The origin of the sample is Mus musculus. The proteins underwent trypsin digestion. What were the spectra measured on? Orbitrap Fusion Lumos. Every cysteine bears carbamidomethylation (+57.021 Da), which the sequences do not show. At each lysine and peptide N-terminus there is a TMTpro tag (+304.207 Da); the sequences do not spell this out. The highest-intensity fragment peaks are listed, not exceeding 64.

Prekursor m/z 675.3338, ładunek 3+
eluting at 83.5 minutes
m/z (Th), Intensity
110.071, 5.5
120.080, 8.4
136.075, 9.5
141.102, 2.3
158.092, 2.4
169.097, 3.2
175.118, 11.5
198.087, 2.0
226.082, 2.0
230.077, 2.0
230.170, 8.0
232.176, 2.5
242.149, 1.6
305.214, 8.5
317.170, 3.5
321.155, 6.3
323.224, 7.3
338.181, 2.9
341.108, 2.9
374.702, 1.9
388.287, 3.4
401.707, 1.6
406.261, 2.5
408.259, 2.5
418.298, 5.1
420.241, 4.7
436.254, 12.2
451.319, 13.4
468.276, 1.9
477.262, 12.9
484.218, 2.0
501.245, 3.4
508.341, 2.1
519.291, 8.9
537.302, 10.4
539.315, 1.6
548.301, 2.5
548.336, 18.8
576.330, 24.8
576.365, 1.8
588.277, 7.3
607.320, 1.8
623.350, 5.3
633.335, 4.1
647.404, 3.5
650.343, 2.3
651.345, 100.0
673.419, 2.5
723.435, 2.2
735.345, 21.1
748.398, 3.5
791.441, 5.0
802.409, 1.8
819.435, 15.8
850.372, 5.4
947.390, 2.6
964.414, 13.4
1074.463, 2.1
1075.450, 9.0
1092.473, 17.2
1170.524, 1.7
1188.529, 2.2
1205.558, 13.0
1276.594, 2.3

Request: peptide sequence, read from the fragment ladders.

Converting the precursor at m/z 675.3338 (3+) to neutral mass gives 2022.980 Da.

Reading the y ions from the C-terminus, with water plus a proton (19.018) as the start:
y1 175.118: +156.100 = R
y2 338.181: +163.063 = Y
y3 501.245: +163.064 = Y
y4 588.277: +87.032 = S
y5 735.345: +147.068 = F
y6 850.372: +115.027 = D
y7 964.414: +114.042 = N
y8 1092.473: +128.059 = Q
y9 1205.558: +113.085 = L/I
y10 1276.594: +71.036 = A
The last y ion falls 747.39 short of MH+, which corresponds to unidentified residues

The b series is read from the N-terminus and starts from a proton (1.007):
b1 436.254: +435.247 = M with the terminal +304.21
b2 537.302: +101.048 = T
b3 651.345: +114.043 = N
b4 748.398: +97.053 = P
b5 819.435: +71.037 = A

The spectrum matches MTNPAIQNDFSYYR, whose calculated mass is 2022.979 Da. Caveat: nothing in these steps tells L from I.

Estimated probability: 99%
Fragment annotation: y1 175.12, y2 338.18, y3 501.25, y4 588.28, y5 735.35, y6 850.37, y7 964.41, y8 1092.47, y9 1205.56, y10 1276.59, b1 436.25, b2 537.30, b3 651.35, b4 748.40, b5 819.44, y1-NH3 158.09, y2-NH3 321.16, y3-NH3 484.22, y7-NH3 947.39, y8-H2O 1074.46, y8-NH3 1075.45, y9-NH3 1188.53, b2-H2O 519.29, b3-H2O 633.34, b5-NH3 802.41, a1 408.26, a3 623.35, a5 791.44, int PA-CO 141.10, int PA 169.10, int ND 230.08, int IQ 242.15, imm(F) 120.08, imm(Y) 136.08, whole tag 305.21